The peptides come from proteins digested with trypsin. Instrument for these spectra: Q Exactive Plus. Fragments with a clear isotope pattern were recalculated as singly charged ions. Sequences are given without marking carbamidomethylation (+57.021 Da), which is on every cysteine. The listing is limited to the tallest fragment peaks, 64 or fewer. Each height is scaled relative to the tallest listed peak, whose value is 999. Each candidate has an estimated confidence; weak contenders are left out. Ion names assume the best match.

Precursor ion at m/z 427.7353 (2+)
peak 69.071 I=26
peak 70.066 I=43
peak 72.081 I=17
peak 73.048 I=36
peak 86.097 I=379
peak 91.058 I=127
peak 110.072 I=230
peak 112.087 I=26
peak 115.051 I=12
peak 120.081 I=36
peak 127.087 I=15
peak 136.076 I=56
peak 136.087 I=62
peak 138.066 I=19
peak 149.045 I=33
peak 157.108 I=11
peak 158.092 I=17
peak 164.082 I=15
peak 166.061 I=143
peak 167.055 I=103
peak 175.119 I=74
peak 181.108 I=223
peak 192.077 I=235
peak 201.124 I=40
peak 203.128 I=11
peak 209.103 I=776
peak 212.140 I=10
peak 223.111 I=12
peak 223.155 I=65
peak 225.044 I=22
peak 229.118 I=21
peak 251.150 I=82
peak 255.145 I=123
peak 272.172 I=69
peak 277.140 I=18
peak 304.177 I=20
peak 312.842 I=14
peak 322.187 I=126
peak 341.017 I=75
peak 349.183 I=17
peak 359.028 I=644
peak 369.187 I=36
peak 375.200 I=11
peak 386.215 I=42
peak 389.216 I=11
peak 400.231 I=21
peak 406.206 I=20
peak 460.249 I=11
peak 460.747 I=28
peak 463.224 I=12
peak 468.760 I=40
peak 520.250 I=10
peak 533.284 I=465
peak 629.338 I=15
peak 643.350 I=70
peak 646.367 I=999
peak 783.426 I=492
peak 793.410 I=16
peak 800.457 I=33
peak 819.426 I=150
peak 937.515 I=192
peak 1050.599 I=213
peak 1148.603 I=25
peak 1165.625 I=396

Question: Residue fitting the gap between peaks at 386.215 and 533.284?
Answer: Peak-to-peak difference 147.069; matches phenylalanine (F), residue mass 147.068.

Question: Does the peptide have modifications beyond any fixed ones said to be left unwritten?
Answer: None.

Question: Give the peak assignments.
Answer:
ion	m/z
imm(P)	70.066
imm(L/I)	86.097
imm(H)	110.072
imm(R-NH3)	112.087
imm(F)	120.081
y1-H2O	157.108
y1-NH3	158.092
y1	175.119
a2	181.108
b2	209.103
int. HL-CO	223.155
int. HL	251.150
y2-NH3	255.145
y2	272.172
b3-H2O	304.177
b3	322.187
y3-NH3	369.187
int. LFN	375.200
y3	386.215
y4	533.284
y5-NH3	629.338
y5	646.367
y6	783.426

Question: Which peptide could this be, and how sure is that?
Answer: AHLFNPR
Assignment confidence: 0.99

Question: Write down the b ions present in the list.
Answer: b2 and b3.

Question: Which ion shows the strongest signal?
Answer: It is y5 at m/z 646.367: the last 5 residues (LFNPR), charge 1+.

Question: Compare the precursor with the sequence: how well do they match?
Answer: The calculated m/z equals 427.7352; accordingly, the error equals +0.2 ppm.

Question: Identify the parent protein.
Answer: Cytochrome c oxidase, cbb3-type, CcoO subunit (ccoO2, Q9I3G1), residues 122 to 128.